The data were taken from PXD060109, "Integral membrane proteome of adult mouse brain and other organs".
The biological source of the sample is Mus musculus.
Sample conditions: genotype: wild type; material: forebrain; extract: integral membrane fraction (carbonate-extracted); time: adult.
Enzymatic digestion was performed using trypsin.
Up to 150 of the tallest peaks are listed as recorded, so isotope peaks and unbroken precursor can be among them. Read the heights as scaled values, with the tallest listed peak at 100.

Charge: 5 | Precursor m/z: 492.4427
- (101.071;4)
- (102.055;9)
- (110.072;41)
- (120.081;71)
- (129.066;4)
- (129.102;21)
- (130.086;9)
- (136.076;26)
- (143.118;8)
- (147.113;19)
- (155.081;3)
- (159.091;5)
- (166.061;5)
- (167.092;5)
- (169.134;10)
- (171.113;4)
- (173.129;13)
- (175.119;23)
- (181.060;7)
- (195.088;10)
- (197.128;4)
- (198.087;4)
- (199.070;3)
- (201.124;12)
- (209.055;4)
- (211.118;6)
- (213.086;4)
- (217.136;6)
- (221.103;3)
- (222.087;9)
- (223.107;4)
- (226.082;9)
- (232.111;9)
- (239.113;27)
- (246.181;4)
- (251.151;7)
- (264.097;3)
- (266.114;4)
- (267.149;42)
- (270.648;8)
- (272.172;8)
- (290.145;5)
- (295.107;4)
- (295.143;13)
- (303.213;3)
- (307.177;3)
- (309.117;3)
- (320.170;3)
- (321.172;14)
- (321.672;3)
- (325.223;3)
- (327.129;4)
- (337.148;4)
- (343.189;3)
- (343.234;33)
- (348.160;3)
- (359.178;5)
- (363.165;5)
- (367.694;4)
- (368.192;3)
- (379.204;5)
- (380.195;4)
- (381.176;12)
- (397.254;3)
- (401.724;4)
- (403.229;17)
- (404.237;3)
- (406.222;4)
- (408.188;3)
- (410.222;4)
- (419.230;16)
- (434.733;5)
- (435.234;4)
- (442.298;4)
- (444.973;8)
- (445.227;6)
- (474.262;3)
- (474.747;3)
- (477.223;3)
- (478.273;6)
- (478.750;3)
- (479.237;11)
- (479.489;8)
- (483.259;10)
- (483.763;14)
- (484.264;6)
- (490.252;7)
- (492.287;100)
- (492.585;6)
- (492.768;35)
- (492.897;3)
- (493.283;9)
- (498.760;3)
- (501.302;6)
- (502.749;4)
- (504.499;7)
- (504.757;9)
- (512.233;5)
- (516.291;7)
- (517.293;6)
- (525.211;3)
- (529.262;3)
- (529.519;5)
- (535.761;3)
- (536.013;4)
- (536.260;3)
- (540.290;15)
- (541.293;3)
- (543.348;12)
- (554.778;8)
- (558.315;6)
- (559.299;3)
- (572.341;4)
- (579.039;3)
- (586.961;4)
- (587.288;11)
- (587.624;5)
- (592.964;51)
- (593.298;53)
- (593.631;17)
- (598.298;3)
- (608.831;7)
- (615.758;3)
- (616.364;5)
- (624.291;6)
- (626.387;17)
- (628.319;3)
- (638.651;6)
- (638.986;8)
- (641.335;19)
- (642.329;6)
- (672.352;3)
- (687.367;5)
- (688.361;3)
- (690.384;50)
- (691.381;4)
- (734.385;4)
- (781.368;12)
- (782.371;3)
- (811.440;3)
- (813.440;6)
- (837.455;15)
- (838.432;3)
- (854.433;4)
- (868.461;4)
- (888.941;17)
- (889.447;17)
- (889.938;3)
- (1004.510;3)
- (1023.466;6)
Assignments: {"175.119": "y_1", "290.145": "y_2", "403.229": "y_3", "540.290": "y_4", "270.648": "y_4++", "641.335": "y_5", "321.172": "y_5++", "811.440": "y_7", "406.222": "y_7++", "868.461": "y_8", "434.733": "y_8++", "498.760": "y_9++", "888.941": "y_15++", "592.964": "y_15+++", "638.651": "y_16+++", "490.252": "y_9-NH3++", "226.082": "b_2-H2O", "327.129": "b_3-H2O", "102.055": "a_1", "435.234": "internal VTHP", "101.071": "imm. Q", "110.072": "imm. H", "159.091": "imm. W", "321.672": "y_5++ 13C", "541.293": "y_4 13C", "593.298": "y_15+++ 13C", "593.631": "y_15+++ 13C2", "638.986": "y_16+++ 13C", "889.447": "y_15++ 13C"}
Peptide call: ENTVTHPERPWDQGGITHLDR
Est. probability: 90%
PTMs: none | Formula: C105H160N34O35 | Theoretical neutral mass: 2457.1785 Da | Precursor error: -0.6 ppm | Bond coverage: 10 of 20 | Source protein: Protein O-linked-mannose beta-1,4-N-acetylglucosaminyltransferase 2 (Pomgnt2, Q8BW41) | Protein's organism: Mus musculus | Neutral mass: 2457.177 Da | Residues the ladder does not order: E1-T5, P7-D12, G15-I16
Likely also present: FFM(ox)TVPVK (2+), giving y_1 147.113, y_2 246.181, b_2 295.143, y_3 343.234, y_5 543.348, y_6 690.384, y_7 837.455